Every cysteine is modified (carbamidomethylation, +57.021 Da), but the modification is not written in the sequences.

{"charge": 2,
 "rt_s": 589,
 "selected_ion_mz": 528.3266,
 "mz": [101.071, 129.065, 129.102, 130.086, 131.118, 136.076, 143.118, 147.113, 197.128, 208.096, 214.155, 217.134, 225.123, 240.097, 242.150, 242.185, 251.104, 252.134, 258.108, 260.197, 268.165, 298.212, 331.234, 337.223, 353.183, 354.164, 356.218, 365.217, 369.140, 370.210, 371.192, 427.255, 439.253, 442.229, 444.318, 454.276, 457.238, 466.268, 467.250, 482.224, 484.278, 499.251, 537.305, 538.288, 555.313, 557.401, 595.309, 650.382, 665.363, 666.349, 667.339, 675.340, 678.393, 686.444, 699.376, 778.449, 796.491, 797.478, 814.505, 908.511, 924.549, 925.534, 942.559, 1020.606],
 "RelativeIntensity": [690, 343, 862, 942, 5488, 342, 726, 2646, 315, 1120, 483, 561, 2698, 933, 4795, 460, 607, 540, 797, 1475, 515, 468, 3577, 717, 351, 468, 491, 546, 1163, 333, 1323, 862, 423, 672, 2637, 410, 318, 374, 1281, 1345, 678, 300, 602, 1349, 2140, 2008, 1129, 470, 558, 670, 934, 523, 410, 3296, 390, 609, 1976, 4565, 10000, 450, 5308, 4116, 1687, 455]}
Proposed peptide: LQQELLAIK
Conf.: 0.85
Also possible: LQQELLALK - 0.10
Modifications: none
Theoretical neutral mass: 1054.6386 Da
Intensity explained: 71%
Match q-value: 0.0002
Measured neutral mass: 1054.639 Da
Matched peaks for the first candidate: 101.07 -> Q immonium, 129.10 -> y1-H2O, 130.09 -> y1-NH3, 147.11 -> y1, 214.16 -> a2, 225.12 -> b2-NH3, 240.10 -> internal QE-H2O, 242.15 -> b2, 242.19 -> y2-H2O, 258.11 -> internal QE, 260.20 -> y2, 298.21 -> internal LLA, 331.23 -> y3, 353.18 -> b3-NH3, 356.22 -> internal ELL, 370.21 -> b3, 371.19 -> internal QEL, 427.26 -> internal ELLA, 444.32 -> y4, 482.22 -> b4-NH3, 484.28 -> internal QELL, 499.25 -> b4, 557.40 -> y5, 595.31 -> b5-NH3, 686.44 -> y6, 778.45 -> b7-H2O, 796.49 -> y7-H2O, 797.48 -> y7-NH3, 814.51 -> y7, 924.55 -> y8-H2O, 925.53 -> y8-NH3, 942.56 -> y8

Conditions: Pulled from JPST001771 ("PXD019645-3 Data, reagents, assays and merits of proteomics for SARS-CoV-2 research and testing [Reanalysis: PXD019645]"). Experimental condition: material: cells. The digesting enzyme was trypsin. Tandem mass spectra were obtained on Orbitrap Fusion Lumos.